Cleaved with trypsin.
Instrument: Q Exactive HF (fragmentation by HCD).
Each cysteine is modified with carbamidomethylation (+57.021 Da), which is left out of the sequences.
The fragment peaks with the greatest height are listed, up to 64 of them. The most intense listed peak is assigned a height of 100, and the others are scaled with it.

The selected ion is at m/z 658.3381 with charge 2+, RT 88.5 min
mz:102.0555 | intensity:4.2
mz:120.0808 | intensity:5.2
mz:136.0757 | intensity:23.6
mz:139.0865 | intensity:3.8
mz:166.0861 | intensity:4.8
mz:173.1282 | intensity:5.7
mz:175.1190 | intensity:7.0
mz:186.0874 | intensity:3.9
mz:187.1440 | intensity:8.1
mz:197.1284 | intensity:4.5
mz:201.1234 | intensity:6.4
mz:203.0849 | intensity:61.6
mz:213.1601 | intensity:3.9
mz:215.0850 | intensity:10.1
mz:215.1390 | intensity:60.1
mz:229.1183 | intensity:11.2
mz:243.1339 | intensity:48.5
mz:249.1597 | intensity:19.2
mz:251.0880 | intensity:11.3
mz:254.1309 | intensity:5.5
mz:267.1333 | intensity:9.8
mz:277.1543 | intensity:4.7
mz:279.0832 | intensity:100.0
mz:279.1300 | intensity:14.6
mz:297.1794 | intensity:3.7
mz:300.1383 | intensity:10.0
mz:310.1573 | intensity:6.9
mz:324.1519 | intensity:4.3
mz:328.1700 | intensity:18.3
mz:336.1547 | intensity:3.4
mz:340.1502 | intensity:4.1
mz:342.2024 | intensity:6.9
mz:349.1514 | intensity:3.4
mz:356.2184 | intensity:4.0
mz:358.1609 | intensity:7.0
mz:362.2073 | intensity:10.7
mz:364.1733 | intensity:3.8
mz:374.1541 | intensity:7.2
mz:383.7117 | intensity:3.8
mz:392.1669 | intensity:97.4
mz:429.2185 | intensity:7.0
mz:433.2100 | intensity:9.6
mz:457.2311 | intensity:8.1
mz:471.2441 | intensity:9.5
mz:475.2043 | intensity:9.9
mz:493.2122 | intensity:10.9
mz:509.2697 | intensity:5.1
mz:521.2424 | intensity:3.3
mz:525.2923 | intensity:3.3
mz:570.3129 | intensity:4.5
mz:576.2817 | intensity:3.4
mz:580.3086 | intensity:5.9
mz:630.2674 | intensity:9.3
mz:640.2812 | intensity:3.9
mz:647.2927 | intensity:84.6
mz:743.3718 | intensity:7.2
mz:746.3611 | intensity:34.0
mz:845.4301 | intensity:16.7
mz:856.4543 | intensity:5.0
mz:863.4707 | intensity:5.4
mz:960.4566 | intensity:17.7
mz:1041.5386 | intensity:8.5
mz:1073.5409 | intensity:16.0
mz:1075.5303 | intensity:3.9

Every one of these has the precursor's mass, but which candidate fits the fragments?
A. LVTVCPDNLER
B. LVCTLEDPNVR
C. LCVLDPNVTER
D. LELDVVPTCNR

D, which is LELDVVPTCNR.

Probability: 99%
Fragment matches: 175.1190 y1 | 647.2927 y5 | 324.1519 y5++ | 746.3611 y6 | 845.4301 y7 | 960.4566 y8 | 1073.5409 y9 | 243.1339 b2 | 356.2184 b3 | 471.2441 b4 | 570.3129 b5 | 630.2674 y5-NH3 | 215.1390 a2 | 340.1502 int. ELD-H2O | 358.1609 int. ELD | 457.2311 int. ELDV | 102.0555 E immonium